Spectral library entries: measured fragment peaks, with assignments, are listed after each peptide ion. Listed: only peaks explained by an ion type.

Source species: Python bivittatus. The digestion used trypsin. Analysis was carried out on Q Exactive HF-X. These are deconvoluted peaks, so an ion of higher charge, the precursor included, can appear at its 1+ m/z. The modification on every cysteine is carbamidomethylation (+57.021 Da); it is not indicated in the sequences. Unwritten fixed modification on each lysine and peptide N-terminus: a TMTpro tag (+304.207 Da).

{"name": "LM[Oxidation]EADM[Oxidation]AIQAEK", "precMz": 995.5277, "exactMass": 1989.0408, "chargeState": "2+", "masses": [305.214,390.303,418.298,451.320,501.336,565.334,580.363,630.377,651.400,694.376,701.416,761.448,762.432,765.414,779.459,816.442,852.445,880.441,892.543,1027.475,1034.515,1046.616,1098.512,1110.615,1147.599,1161.644,1211.588,1225.639,1232.681,1275.657,1339.655,1346.695,1475.739,1508.757,1990.050], "heights": [412,324,774,976,142,165,434,215,649,188,159,110,217,152,750,528,117,397,291,110,338,402,191,163,337,154,91,77,143,241,86,109,144,150,1000], "label": ["tag ion","a1","b1","y1","b2-CH4SO","b2","y2","b3-CH4SO","y3","b3","b4-CH4SO","y4-H2O","y4-NH3","b4","y4","b5-CH4SO","a5","b5","y5","b6","b7-CH4SO","y7-CH4SO","b7","y7","b8-CH4SO","y8-CH4SO","b8","y8","y9-CH4SO","b9-CH4SO","b9","b10-CH4SO","b11-CH4SO","y11-CH4SO","p"]}
Conf.: almost certain

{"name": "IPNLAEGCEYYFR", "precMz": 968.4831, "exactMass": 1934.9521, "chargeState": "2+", "masses": [120.081,136.076,158.092,175.119,305.160,305.214,322.187,325.187,390.304,396.224,418.299,468.225,485.251,629.395,648.314,742.478,813.516,942.557,994.409,1123.451,1307.574,1501.655], "heights": [44,65,19,111,25,435,20,44,638,25,1000,29,23,31,128,30,62,29,99,80,69,24], "label": ["imm(F)","imm(Y)","y1-NH3","y1","y2-NH3","tag ion","y2","int. PNL","a1","int. PNLA","b1","y3-NH3","y3","b3","y4","b4","b5","b6","y7","y8","y10","y12-NH3"]}
Conf.: almost certain

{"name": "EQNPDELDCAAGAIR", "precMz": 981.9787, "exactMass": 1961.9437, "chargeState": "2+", "masses": [175.119,271.177,305.214,399.235,406.262,416.262,434.257,487.299,534.321,558.333,562.316,570.242,648.364,676.359,718.366,773.413,833.393,888.439,946.477,973.474,1017.481,1057.510,1075.520,1130.566,1173.521,1190.548,1245.593,1270.583,1512.680,1547.694], "heights": [272,57,160,41,108,82,487,71,62,61,265,45,124,571,1000,40,56,261,87,96,219,70,643,122,59,63,249,51,185,41], "label": ["y1","y2-NH3","tag ion","y4-NH3","a1","y4","b1","y5","a2","y6","b2","int. PDELD","a3","b3","y7","b4","y8","b5","y9","p-NH3^2","b6","y10-H2O","y10","b7","y11-NH3","y11","b8","y12-NH3","y14-NH3","b11"]}
Conf.: almost certain

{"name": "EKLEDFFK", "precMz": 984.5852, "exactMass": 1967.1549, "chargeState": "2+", "masses": [305.214,434.257,451.320,598.388,745.457,860.484,866.559,951.646,979.643,989.526,1102.609,1108.686,1223.713,1342.787,1370.782,1517.852,1534.912], "heights": [286,203,471,191,578,98,281,51,216,52,145,266,1000,49,269,65,103], "label": ["tag ion","b1","y1","y2","y3","y4","b2","a3","b3","y5","y6","b4","b5","a6","b6","b7","y7"]}
Conf.: almost certain